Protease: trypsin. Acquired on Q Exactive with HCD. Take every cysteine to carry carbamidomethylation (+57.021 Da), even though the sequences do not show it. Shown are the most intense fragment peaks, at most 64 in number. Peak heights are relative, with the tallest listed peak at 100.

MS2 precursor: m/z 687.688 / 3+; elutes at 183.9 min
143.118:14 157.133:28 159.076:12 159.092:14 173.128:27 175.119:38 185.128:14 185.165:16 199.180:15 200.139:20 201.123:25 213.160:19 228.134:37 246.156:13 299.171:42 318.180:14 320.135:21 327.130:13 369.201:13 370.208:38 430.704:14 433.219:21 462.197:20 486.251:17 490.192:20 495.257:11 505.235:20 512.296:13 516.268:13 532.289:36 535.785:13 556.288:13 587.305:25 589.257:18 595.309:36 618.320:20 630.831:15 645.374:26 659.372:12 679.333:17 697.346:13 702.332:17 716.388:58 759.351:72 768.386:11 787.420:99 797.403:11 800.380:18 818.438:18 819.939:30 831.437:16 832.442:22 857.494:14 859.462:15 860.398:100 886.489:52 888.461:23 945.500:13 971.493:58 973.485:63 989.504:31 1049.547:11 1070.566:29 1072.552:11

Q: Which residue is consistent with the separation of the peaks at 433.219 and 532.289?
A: Spacing 99.070 -> valine (V), residue mass 99.068.

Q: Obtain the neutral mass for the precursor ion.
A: The neutral mass is 2060.042 Da, from (m/z − 1.00728) × 3.

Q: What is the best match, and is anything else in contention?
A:
* (-17.03)-QAHLVLADGTVLTGDAFGHR: 99%

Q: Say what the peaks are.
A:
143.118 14 ?
157.133 28 internal LA-28
159.076 12 internal GT
159.092 14 ?
173.128 27 internal TV-28
175.119 38 y1
185.128 14 internal LA
185.165 16 internal LV-28
199.180 15 ?
200.139 20 ?
201.123 25 internal TV
213.160 19 internal LV
228.134 37 ?
246.156 13 ?
299.171 42 ?
318.180 14 ?
320.135 21 b3
327.130 13 ?
369.201 13 y3
370.208 38 ?
430.704 14 y8(2+)
433.219 21 b4
462.197 20 ?
486.251 17 b10-18(2+)
490.192 20 ?
495.257 11 b10(2+)
505.235 20 ?
512.296 13 ?
516.268 13 y4
532.289 36 b5
535.785 13 b11-18(2+)
556.288 13 ?
587.305 25 y5
589.257 18 ?
595.309 36 ?
618.320 20 ?
630.831 15 ?
645.374 26 b6
659.372 12 ?
679.333 17 ?
697.346 13 ?
702.332 17 y6
716.388 58 ?
759.351 72 y7
768.386 11 ?
787.420 99 ?
797.403 11 ?
800.380 18 ?
818.438 18 ?
819.939 30 ?
831.437 16 b8
832.442 22 ?
857.494 14 ?
859.462 15 ?
860.398 100 y8
886.489 52 ?
888.461 23 b9
945.500 13 ?
971.493 58 b10-18
973.485 63 y9
989.504 31 b10
1049.547 11 ?
1070.566 29 b11-18
1072.552 11 y10